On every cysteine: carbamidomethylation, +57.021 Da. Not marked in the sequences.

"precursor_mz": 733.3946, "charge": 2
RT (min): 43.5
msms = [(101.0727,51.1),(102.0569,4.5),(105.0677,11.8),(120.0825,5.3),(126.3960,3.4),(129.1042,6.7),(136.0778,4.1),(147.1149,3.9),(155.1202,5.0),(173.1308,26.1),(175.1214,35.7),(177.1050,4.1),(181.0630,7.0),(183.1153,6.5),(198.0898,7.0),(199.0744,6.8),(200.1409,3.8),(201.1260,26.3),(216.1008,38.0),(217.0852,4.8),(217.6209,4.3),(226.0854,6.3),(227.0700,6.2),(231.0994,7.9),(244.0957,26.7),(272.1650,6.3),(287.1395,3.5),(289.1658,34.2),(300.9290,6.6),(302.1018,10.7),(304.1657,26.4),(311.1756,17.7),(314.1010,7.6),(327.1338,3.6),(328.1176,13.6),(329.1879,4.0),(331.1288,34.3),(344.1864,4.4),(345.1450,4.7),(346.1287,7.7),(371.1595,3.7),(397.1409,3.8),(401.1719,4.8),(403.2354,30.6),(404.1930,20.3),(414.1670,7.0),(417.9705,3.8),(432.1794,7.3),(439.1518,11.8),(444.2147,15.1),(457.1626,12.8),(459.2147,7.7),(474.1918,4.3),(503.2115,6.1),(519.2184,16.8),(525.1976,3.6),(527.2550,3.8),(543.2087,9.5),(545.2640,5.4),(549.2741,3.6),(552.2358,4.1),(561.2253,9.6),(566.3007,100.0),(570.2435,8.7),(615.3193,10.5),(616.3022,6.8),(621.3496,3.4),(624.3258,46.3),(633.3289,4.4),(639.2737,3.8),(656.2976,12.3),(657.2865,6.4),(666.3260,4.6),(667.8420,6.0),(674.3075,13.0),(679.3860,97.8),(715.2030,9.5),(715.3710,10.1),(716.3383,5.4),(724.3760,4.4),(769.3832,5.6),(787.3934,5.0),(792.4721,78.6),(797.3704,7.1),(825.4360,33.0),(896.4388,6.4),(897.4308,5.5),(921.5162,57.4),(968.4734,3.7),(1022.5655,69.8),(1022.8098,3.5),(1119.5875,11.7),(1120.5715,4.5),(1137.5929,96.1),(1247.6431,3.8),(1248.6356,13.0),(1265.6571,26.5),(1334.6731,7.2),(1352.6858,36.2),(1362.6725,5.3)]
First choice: ISQDTEIIYVER
Posterior probability: 90%
Modified residues: none
Formula: C64H104N16O23
Precursor mass error: +19.5 ppm
Explained intensity: 75%
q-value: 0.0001
Organism: Carnobacterium divergens
Fragment annotation:
175.1214 → y1
304.1657 → y2
403.2354 → y3
566.3007 → y4
679.3860 → y5
792.4721 → y6
921.5162 → y7
1022.5655 → y8
1137.5929 → y9
1265.6571 → y10
633.3289 → y10 2+
1352.6858 → y11
201.1260 → b2
329.1879 → b3
444.2147 → b4
545.2640 → b5
674.3075 → b6
787.3934 → b7
287.1395 → y2-NH3
549.2741 → y4-NH3
1119.5875 → y9-H2O
1120.5715 → y9-NH3
1247.6431 → y10-H2O
1248.6356 → y10-NH3
624.3258 → y10-H2O 2+
1334.6731 → y11-H2O
667.8420 → y11-H2O 2+
183.1153 → b2-H2O
311.1756 → b3-H2O
527.2550 → b5-H2O
656.2976 → b6-H2O
657.2865 → b6-NH3
769.3832 → b7-H2O
173.1308 → a2
198.0898 → internal SQ-H2O
199.0744 → internal DT-H2O
216.1008 → internal SQ
217.0852 → internal DT
231.0994 → internal TE
244.0957 → internal QD
327.1338 → internal QDT-H2O
328.1176 → internal DTE-H2O
331.1288 → internal SQD
344.1864 → internal TEI
345.1450 → internal QDT
346.1287 → internal DTE
432.1794 → internal SQDT
459.2147 → internal DTEI
474.1918 → internal QDTE
101.0727 → imm(Q)
102.0569 → imm(E)
136.0778 → imm(Y)

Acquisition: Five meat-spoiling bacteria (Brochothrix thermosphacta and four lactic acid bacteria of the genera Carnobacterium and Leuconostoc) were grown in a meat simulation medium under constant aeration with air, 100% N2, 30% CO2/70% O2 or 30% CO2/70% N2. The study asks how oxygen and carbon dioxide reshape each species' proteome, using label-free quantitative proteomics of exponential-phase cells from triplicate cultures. The sample: material: bacterial cells; medium: meat simulation medium; time: exponential growth phase. Peptides were produced with trypsin as the protease. Recorded with HCD fragmentation (instrument: Q Exactive HF-X).